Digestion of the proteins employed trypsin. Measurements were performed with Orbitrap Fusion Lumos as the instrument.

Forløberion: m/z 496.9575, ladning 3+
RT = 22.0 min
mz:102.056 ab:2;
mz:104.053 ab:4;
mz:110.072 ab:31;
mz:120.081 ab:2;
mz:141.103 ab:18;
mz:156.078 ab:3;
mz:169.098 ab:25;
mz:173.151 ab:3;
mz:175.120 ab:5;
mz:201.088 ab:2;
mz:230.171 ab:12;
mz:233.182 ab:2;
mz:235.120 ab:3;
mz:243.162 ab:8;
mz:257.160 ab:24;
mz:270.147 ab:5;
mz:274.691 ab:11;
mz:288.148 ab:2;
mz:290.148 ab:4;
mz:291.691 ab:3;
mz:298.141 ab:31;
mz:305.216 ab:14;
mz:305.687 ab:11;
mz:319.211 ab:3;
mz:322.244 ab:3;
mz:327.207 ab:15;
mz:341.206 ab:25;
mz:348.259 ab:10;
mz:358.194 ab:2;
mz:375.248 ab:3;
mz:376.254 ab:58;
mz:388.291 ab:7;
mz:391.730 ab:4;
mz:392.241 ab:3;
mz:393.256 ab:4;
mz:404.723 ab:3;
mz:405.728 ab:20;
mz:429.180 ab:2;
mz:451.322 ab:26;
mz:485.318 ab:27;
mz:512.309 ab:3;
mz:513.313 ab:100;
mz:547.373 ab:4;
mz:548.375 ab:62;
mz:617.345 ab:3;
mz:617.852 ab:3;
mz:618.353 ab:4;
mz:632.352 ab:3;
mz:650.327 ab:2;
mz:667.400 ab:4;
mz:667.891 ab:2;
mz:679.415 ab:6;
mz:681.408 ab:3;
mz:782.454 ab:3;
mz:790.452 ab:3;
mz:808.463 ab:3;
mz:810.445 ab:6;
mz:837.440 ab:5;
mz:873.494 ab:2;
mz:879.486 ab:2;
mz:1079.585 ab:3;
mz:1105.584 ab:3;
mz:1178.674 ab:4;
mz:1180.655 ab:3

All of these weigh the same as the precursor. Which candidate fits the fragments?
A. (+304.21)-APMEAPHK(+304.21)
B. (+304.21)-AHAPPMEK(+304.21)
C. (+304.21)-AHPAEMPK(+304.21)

Select C ((+304.21)-AHPAEMPK(+304.21)). Tally of matched b and y ions: 2 for A, 7 for B and 13 for C.

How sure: 0.99
Peak assignments: 102.056 [Imm-E], 104.053 [Imm-M], 110.072 [Imm-H], 141.103 [PA-CO internal], 169.098 [PA internal], 201.088 [AE internal], 235.120 [HP internal], 257.160 [b2^2], 274.691 [y2^2], 298.141 [PAE internal], 305.216 [cleaved tag], 305.687 [b3^2], 341.206 [b4^2], 348.259 [a1], 376.254 [b1], 405.728 [b5^2], 429.180 [PAEM internal], 451.322 [y1], 485.318 [a2], 513.313 [b2], 548.375 [y2], 679.415 [y3], 681.408 [b4], 782.454 [a5], 790.452 [y4-H2O], 808.463 [y4], 810.445 [b5]